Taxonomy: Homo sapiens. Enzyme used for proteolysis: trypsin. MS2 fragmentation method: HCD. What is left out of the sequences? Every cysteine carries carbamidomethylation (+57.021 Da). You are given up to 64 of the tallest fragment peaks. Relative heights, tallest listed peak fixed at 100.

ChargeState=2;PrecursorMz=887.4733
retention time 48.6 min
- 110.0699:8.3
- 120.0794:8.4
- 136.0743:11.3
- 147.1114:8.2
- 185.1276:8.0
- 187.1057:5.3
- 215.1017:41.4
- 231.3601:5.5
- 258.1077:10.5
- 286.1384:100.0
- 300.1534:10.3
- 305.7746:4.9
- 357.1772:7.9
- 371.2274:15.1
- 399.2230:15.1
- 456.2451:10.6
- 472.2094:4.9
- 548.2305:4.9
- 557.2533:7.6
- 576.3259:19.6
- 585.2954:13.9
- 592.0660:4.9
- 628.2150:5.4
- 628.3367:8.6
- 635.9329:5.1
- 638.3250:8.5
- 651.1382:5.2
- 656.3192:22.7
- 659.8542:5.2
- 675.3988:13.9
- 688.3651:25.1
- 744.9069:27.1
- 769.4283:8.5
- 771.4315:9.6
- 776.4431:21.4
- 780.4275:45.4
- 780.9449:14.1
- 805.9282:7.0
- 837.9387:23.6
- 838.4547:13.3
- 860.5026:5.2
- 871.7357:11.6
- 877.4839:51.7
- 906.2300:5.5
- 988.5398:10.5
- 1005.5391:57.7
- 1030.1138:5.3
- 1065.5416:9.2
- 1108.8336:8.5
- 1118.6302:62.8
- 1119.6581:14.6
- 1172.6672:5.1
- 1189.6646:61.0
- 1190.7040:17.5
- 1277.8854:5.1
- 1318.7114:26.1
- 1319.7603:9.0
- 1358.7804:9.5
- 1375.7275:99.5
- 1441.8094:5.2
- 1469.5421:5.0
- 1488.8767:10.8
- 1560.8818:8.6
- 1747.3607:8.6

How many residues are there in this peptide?
Its length is 16 residues.

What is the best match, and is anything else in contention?
VDALGEALQTTVSRWK
Reliability: 0.99

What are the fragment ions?
147.1114 y1, 185.1276 int. AL, 187.1057 a2, 215.1017 b2, 258.1077 int. GEA, 286.1384 b3, 300.1534 int. DAL, 357.1772 int. DALG, 371.2274 a4, 399.2230 b4, 456.2451 b5, 576.3259 y4, 585.2954 b6, 638.3250 b7-H2O, 656.3192 b7, 659.8542 y11(2+), 675.3988 y5, 688.3651 y12(2+), 744.9069 y13(2+), 771.4315 y14-H2O(2+), 776.4431 y6, 780.4275 y14(2+), 837.9387 y15(2+), 877.4839 y7, 1005.5391 y8, 1118.6302 y9, 1189.6646 y10, 1318.7114 y11, 1375.7275 y12